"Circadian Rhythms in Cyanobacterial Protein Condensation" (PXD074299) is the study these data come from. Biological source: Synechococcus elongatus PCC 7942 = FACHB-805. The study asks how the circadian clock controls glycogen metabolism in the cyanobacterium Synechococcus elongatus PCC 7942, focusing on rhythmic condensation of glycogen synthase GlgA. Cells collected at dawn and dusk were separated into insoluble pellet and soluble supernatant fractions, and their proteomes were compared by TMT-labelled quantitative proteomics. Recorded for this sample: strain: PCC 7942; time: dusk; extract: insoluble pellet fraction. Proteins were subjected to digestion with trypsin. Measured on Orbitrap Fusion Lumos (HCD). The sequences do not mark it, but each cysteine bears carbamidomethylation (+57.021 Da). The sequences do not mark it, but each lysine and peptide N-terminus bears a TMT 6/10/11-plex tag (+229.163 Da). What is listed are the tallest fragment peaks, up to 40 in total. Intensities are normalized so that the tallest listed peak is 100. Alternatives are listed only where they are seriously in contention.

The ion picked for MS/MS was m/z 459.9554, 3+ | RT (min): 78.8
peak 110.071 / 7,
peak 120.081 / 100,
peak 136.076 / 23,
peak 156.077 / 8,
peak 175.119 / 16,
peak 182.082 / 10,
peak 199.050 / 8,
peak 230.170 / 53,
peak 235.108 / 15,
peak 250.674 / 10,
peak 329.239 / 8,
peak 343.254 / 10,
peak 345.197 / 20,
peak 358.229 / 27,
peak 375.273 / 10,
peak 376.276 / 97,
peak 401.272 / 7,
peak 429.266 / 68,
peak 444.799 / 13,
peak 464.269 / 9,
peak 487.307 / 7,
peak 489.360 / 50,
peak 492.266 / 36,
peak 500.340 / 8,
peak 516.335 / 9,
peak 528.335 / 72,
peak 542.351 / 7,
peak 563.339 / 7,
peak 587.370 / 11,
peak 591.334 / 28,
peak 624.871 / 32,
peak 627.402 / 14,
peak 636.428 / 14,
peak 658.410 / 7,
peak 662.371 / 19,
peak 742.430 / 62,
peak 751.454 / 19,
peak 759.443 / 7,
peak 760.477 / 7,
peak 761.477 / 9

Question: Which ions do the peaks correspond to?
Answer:
mz,ion
120.081,imm. F
230.170,tag ion
358.229,b1
376.276,y1
401.272,a2
429.266,b2
489.360,y2
500.340,a3
528.335,b3
627.402,b4
636.428,y3
742.430,b5
751.454,y4

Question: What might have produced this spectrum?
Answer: QAVVDFLK
Confidence: confident, 99%
Next best: none close

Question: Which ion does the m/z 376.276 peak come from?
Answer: The peak at m/z 376.276 comes from y1, that is, the last residue (K), charge 1+.